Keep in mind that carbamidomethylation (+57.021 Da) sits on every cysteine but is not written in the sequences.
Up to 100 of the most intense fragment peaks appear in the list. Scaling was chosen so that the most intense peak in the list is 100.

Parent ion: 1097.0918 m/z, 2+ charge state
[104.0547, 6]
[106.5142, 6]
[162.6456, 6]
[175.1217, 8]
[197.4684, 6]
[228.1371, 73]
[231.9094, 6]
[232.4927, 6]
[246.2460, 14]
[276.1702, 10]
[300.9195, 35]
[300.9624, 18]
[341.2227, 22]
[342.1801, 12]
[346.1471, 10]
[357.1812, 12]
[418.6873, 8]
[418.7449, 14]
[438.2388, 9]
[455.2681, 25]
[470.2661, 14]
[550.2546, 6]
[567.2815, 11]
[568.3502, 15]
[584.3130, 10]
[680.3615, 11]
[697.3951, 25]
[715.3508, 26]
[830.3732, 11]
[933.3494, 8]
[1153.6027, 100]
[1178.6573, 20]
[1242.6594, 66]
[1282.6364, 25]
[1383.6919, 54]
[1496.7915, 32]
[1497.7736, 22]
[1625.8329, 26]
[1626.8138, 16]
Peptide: ININLELTEPLLDFYETR (firm, 99%)
Precursor mass error: +14.8 ppm; Share of listed intensity explained: 64%; Bond coverage: 12 of 17; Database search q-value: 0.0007; Organism: Carnobacterium divergens; Stretches of unproven order: I1-N2, P10-L12, F14-E16
Fragment matches: {"175.1217": "y1", "276.1702": "y2", "715.3508": "y5", "830.3732": "y6", "1153.6027": "y9", "1282.6364": "y10", "1383.6919": "y11", "1496.7915": "y12", "1625.8329": "y13", "228.1371": "b2", "341.2227": "b3", "455.2681": "b4", "568.3502": "b5", "697.3951": "b6", "438.2388": "b4-NH3", "680.3615": "b6-NH3", "342.1801": "internal NIN", "357.1812": "internal NLE", "470.2661": "internal INLE"}

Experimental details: Experimental condition: material: bacterial cells; medium: meat simulation medium; time: exponential growth phase. Proteins were subjected to digestion with trypsin. Acquired on Q Exactive HF-X with HCD.